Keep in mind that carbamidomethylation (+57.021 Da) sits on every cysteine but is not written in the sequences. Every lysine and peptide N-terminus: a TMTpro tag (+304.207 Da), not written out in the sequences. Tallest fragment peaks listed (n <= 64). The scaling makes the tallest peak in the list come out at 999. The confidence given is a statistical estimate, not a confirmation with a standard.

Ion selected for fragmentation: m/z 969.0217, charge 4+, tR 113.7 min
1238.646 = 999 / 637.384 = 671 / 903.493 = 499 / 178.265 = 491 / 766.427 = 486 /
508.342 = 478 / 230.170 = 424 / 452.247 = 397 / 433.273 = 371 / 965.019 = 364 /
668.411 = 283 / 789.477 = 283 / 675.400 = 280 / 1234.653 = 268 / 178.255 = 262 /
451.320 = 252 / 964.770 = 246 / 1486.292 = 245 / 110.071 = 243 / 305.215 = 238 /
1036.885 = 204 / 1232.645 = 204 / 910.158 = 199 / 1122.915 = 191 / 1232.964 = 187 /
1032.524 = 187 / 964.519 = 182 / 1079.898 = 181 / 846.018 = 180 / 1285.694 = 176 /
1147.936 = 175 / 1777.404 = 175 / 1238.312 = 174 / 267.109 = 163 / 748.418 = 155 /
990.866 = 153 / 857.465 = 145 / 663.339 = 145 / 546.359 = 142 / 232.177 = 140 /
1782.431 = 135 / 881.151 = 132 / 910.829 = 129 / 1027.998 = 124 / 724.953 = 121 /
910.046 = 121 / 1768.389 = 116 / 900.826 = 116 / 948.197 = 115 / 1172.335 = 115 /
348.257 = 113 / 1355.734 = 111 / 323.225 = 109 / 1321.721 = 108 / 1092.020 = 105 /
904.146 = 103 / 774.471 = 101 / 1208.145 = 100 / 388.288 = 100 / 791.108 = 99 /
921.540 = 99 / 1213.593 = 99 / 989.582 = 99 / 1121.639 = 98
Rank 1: QLEVEKLELQSALEEAEASLEHEEGK with a sodium ion in place of a proton (+21.982 Da) (unlocalised)
Conf.: strong
Source protein: Myosin-6 (Myh6, Q02566) | Protein positions: 1534-1559 | Taxon: Mus musculus | Observed mass: 3872.058 Da
Fragment annotation:
  451.320 y1
  508.342 y2
  637.384 y3
  766.427 y4
  452.247 y5^2
  1032.524 y6
  1232.645 y8
  1027.998 y16^2
  1092.020 y17^2
  433.273 b1
  546.359 b2
  675.400 b3
  774.471 b4
  668.411 b6^2
  724.953 b7^2
  789.477 b8^2
  846.018 b9^2
  910.046 b10^2
  1285.694 b17^2
  748.418 y4-18
  1355.734 b19-18^2
  964.519 precursor-18^4
  964.770 precursor-17^4
  267.109 internal EH
  110.071 immonium H
  305.215 intact tag
  965.019 precursor-17^4+i

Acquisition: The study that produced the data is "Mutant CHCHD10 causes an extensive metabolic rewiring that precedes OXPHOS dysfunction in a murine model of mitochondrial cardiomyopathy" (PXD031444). Taxonomy: Mus musculus. Recorded for this sample: material: heart. Digestion enzyme: trypsin. Note that the data were acquired on Orbitrap Fusion Lumos with HCD fragmentation.